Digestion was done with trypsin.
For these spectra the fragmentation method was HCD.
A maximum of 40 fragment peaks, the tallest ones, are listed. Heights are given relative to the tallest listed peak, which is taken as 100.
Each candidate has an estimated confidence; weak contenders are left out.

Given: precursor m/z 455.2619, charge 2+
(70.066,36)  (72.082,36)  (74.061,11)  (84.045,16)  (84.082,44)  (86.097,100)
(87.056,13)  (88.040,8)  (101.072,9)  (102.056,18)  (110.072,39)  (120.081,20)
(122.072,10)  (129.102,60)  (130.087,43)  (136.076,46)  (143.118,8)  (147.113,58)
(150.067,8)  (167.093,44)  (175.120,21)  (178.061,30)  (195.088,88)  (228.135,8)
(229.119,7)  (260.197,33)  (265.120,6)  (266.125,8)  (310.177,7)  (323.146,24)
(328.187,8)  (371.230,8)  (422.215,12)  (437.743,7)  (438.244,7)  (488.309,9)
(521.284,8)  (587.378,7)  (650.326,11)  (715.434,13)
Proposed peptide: GHQVVELK
Estimated probability: 0.99
Competing matches: none found
Modified residues: none
Formula: C40H68N12O12
Intensity explained: 76%
Bond coverage: 6 of 7
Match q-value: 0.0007
Order taken from the database: G1-H2
Interpreted peaks: 72.082 (imm V), 84.045 (imm E-H2O), 84.082 (imm K-NH3), 86.097 (imm L/I), 101.072 (imm Q), 102.056 (imm E), 110.072 (imm H), 129.102 (y1-H2O), 130.087 (y1-NH3), 147.113 (y1), 167.093 (a2), 195.088 (b2), 228.135 (internal QV), 229.119 (internal VE), 260.197 (y2), 266.125 (internal HQ), 310.177 (internal VVE-H2O), 323.146 (b3), 328.187 (internal VVE), 371.230 (y3-H2O), 422.215 (b4), 488.309 (y4), 521.284 (b5), 587.378 (y5), 650.326 (b6), 715.434 (y6)